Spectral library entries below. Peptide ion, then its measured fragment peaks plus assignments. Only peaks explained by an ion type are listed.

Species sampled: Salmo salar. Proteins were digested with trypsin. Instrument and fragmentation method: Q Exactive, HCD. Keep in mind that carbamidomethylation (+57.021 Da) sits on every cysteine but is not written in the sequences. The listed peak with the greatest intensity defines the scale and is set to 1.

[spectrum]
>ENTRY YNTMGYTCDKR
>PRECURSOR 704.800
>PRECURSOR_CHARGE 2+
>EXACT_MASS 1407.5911
mass/charge	height	Annotation
104.053	0.042	imm. M
136.076	1.000	imm. Y
175.119	0.354	y1
188.103	0.042	internal NT-CO
198.087	0.037	internal NT-H2O
216.099	0.092	internal NT
250.120	0.101	a2
261.087	0.168	b2-NH3
278.114	0.491	b2
303.214	0.598	y2
361.151	0.173	b3-H2O
379.162	0.243	b3
450.203	0.067	y7 2+
515.731	0.072	y8 2+
549.224	0.046	b5-H2O
557.245	0.064	y9-H2O 2+
566.254	0.080	y9 2+
578.273	0.067	y4
614.762	0.040	y10-NH3 2+
679.319	0.190	y5
842.380	0.150	y6
882.377	0.052	y7-NH3
899.406	0.634	y7
1030.451	0.230	y8
1131.489	0.169	y9
1245.549	0.038	y10
Certainty: 99%

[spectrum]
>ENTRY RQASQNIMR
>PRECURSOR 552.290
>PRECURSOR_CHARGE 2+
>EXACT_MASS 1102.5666
mass/charge	height	Annotation
101.071	0.064	imm. Q
104.053	0.124	imm. M
112.087	0.173	imm. R-NH3
157.108	0.260	y1-H2O
158.092	0.186	y1-NH3
175.119	0.971	y1
243.108	0.408	internal QN
268.140	0.054	b2-NH3
289.132	0.189	y2-NH3
306.157	0.071	y2
343.171	0.087	b6 2+
399.713	0.067	b7 2+
543.289	0.062	precursor-H2O 2+
543.777	1.000	precursor-NH3 2+
571.294	0.132	b5
668.307	0.081	b6-NH3
685.343	0.236	b6
748.371	0.089	y6
770.424	0.084	a7
798.417	0.175	b7
819.413	0.107	y7
901.461	0.150	a8
929.451	0.121	b8
947.463	0.205	y8
Certainty: 99%

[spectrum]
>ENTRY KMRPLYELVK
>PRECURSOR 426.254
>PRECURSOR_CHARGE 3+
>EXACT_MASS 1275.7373
mass/charge	height	Annotation
102.055	0.138	imm. E
104.053	0.185	imm. M
129.103	1.000	y1-H2O
130.087	0.667	y1-NH3
136.076	0.680	imm. Y
147.113	0.740	y1
246.182	0.102	y2
386.714	0.087	b6-NH3 2+
420.579	0.163	precursor-NH3 3+
451.235	0.214	b7-NH3 2+
459.747	0.075	b7 2+
507.776	0.057	b8-NH3 2+
509.309	0.053	y8 2+
574.829	0.304	y9 2+
609.354	0.059	b5-NH3
772.425	0.056	b6-NH3
901.460	0.197	b7-NH3
1014.539	0.062	b8-NH3
Certainty: 99%

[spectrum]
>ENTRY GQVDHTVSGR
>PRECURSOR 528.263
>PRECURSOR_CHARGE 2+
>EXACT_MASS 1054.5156
mass/charge	height	Annotation
110.072	0.206	imm. H
158.092	0.097	a2
169.061	0.306	b2-NH3
175.120	0.114	y1
186.087	1.000	b2
232.140	0.089	y2
253.093	0.156	internal DH
302.145	0.083	y3-NH3
319.172	0.154	y3
319.673	0.257	y6-H2O 2+
328.677	0.207	y6 2+
386.190	0.118	y7 2+
418.239	0.224	y4
426.719	0.137	y8-H2O 2+
435.723	0.193	y8 2+
519.289	0.538	y5
519.758	0.149	precursor-NH3 2+
656.346	0.665	y6
771.369	0.341	y7
870.438	0.333	y8
Certainty: 99%